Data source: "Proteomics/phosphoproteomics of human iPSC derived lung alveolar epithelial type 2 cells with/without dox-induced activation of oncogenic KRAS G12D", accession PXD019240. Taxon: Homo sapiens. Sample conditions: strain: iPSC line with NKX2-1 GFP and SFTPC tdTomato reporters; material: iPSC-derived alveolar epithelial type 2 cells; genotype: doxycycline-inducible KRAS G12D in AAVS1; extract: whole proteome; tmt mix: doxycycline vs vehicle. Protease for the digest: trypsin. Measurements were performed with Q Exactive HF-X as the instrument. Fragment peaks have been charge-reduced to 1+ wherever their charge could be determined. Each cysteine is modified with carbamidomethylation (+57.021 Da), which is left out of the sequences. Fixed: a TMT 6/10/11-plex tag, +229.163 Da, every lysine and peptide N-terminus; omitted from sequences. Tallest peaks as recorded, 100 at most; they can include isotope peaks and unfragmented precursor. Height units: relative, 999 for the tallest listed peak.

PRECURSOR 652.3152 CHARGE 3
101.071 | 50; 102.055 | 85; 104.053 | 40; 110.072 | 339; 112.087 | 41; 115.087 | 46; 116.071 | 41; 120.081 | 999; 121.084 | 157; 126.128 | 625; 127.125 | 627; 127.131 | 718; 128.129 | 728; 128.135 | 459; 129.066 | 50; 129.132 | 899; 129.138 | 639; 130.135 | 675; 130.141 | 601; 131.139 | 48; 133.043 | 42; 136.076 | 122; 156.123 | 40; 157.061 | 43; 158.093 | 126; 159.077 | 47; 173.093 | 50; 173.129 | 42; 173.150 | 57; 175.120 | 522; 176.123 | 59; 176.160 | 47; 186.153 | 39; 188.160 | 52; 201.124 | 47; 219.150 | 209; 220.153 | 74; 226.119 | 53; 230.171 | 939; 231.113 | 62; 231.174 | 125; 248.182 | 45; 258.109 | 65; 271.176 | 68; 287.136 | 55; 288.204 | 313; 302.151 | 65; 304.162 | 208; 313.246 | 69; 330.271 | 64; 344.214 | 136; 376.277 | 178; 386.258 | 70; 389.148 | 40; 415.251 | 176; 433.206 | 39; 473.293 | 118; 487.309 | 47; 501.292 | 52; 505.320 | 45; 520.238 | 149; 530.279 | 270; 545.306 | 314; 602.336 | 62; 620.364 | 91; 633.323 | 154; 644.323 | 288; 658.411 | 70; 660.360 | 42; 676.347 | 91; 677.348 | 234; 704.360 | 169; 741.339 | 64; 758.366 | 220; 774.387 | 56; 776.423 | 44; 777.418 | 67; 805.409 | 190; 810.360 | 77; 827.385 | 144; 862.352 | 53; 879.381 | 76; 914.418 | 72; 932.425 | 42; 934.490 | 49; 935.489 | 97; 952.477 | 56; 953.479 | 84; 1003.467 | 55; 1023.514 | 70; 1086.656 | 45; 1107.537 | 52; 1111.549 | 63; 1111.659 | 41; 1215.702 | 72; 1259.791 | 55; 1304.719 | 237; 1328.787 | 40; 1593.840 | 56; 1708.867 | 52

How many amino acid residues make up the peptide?
16 residues long.

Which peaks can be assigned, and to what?
m/z 175.120: y1 +R
m/z 304.162: y2 +E
m/z 433.206: y3 +E
m/z 520.238: y4 +S
m/z 633.323: y5 +L
m/z 704.360: y6 +A
m/z 805.409: y7 +T
m/z 952.477: y8 +F
m/z 1023.514: y9 +A
m/z 344.214: b1 +N
m/z 415.251: b2 +A
m/z 530.279: b3 +D
m/z 644.323: b4 +N
m/z 758.366: b5 +N
m/z 932.425: b7 +SS
m/z 1003.467: b8 +A
m/z 158.093: y1-NH3
m/z 287.136: y2-NH3
m/z 741.339: b5-NH3
m/z 827.385: b6-H2O
m/z 914.418: b7-H2O
m/z 102.055: immonium E
m/z 112.087: immonium R-NH3
m/z 120.081: immonium F
m/z 230.171: intact tag
m/z 126.128: reporter ion
m/z 127.125: reporter ion
m/z 127.131: reporter ion
m/z 128.129: reporter ion
m/z 128.135: reporter ion
m/z 129.132: reporter ion
m/z 129.138: reporter ion
m/z 130.135: reporter ion
m/z 130.141: reporter ion
m/z 131.139: reporter ion
m/z 121.084: immonium F iso1
m/z 176.123: y1 iso1
m/z 231.174: intact tag iso1

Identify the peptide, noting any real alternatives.
NADNNSSAFTALSEER 99%